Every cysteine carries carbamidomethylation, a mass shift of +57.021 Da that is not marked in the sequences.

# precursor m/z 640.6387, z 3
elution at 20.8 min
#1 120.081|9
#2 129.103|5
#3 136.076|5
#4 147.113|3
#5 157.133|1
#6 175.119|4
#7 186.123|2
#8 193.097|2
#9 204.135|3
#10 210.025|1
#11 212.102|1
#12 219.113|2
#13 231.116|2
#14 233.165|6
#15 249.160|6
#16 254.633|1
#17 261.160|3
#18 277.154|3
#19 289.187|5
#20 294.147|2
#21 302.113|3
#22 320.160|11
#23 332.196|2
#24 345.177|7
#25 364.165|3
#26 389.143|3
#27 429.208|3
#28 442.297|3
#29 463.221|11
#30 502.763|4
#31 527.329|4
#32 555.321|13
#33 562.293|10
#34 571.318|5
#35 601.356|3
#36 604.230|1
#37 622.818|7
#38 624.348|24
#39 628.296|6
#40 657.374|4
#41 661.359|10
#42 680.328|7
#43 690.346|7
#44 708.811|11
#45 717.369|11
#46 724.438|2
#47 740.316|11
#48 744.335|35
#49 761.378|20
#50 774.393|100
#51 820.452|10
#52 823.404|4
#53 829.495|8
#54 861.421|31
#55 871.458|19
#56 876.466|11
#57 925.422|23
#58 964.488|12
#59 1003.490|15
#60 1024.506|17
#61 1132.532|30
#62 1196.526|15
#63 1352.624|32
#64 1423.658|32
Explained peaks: [(147.113, "y1"), (294.147, "y2"), (740.316, "y7"), (925.422, "y9"), (463.221, "y9(2+)"), (1024.506, "y10"), (1196.526, "y12"), (708.811, "y14(2+)"), (744.335, "y15(2+)"), (320.160, "b3"), (129.103, "y1-H2O"), (861.421, "y9-CH4SO"), (1352.624, "y14-CH4SO"), (1423.658, "y15-CH4SO"), (332.196, "internal-AFI"), (120.081, "Imm-F"), (136.076, "Imm-Y")]
Proposed peptide: TAFIAGYGDVGKGCASAM[Oxidation]K
Confidence: very high
Matched intensity: 38% | Observed mass: 1918.894 Da

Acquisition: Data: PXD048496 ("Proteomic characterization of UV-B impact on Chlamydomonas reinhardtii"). The material is from Chlamydomonas reinhardtii. Sample details: material: cells, membrane-enriched pellet; treatment: control (UV-B blocked); time: 16 h; medium: High Salt Medium. The digestion used trypsin. Instrument used: Q Exactive HF.